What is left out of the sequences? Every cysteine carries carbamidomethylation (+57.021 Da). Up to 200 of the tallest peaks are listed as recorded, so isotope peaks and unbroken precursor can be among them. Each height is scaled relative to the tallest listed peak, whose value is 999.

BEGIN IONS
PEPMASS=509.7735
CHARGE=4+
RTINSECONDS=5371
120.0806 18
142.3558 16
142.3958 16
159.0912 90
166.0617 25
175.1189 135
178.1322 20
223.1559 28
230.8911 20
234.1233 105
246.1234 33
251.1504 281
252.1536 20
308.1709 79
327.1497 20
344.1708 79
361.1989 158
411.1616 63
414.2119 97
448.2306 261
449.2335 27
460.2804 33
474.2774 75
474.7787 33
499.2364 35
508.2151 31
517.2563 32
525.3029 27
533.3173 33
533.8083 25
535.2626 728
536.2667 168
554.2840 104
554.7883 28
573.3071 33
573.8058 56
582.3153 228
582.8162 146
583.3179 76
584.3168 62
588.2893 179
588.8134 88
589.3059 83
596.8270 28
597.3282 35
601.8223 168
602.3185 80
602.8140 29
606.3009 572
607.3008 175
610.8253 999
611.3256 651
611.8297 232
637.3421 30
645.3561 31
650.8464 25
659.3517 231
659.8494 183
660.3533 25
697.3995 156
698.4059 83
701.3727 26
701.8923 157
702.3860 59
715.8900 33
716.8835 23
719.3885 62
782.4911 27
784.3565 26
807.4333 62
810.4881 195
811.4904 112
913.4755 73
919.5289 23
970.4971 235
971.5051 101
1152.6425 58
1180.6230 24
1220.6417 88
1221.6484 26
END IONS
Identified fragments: no ion series assigned
Best match: not identified

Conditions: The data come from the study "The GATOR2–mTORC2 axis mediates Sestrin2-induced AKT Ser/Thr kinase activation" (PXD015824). The sample is from Homo sapiens. The sample: strain: HepG2; material: cell lysate; extract: anti-Flag pull-down; time: 24 h after adenovirus. The peptides result from digestion with trypsin. Spectra from Orbitrap Fusion, fragmentation method HCD.